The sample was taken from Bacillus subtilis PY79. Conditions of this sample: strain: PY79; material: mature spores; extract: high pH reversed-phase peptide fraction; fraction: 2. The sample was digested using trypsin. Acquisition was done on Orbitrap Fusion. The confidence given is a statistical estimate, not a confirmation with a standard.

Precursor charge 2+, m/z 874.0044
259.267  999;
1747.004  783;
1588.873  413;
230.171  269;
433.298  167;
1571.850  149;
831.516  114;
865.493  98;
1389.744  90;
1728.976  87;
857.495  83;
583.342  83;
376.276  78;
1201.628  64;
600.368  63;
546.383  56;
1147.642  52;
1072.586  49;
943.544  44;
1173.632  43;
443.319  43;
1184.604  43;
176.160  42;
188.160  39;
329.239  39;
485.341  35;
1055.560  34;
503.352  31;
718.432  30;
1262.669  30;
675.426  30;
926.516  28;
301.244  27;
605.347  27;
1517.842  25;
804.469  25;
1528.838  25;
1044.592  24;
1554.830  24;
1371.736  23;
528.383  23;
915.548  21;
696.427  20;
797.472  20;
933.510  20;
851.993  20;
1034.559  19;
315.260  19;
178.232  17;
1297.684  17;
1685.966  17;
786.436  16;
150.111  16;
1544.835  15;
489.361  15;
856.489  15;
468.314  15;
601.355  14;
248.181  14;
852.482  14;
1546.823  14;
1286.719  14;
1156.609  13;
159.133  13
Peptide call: (tmt)-VRDLTEEELGK(tmt)
ID confidence: near certain, 99%
Mods: a TMT 6/10/11-plex tag on the N-terminus and a TMT 6/10/11-plex tag on K11 | Chemical formula: C70[13C]8H133N17[15N]2O25 | Matched intensity: 48% | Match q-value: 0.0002
Peak assignments:
376.28: y1
433.30: y2
546.38: y3
675.43: y4
804.47: y5
933.51: y6
1034.56: y7
1147.64: y8
1262.67: y9
329.24: b1
485.34: b2
600.37: b3
943.54: b6
1072.59: b7
1201.63: b8
1371.74: b10
468.31: b2-NH3
583.34: b3-NH3
696.43: b4-NH3
797.47: b5-NH3
926.52: b6-NH3
1055.56: b7-NH3
1184.60: b8-NH3
1297.68: b9-NH3
301.24: a1
915.55: a6
1044.59: a7
1173.63: a8
865.49: precursor-NH3++
1747.00: precursor
230.17: whole tag